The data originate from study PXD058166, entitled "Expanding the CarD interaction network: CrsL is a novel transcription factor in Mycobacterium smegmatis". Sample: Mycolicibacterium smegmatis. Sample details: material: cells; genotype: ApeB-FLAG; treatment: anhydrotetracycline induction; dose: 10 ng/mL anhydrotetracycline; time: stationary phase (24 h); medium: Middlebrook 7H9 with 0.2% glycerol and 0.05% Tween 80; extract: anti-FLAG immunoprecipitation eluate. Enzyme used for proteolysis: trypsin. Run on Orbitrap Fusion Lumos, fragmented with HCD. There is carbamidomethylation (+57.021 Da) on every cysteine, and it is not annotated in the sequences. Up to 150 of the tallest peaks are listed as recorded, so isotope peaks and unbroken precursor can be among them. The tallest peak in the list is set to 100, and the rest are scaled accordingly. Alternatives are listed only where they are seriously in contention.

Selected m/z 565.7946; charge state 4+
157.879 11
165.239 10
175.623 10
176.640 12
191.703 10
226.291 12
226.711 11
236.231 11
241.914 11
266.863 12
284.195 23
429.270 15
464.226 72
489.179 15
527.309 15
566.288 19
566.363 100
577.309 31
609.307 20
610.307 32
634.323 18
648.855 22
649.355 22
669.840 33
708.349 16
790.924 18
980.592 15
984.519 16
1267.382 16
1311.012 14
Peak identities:
- 464.23: y4
- 669.84: b12++
- 577.31: y5
- 284.20: internal LGL
- 634.32: b11++
- 984.52: b8
- 708.35: y6
Leading candidate: KRDLGLDWPADALTMIGMTR
Match confidence: good, 90%
Modifications: none; Formula: C98H162N28O29S2; Precursor error: -0.5 ppm; Intensity explained: 32%; Cleavages seen: 6 of 19; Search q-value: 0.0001; Order taken from the database: K1-W8, P9-D11, L13-T14, G17-R20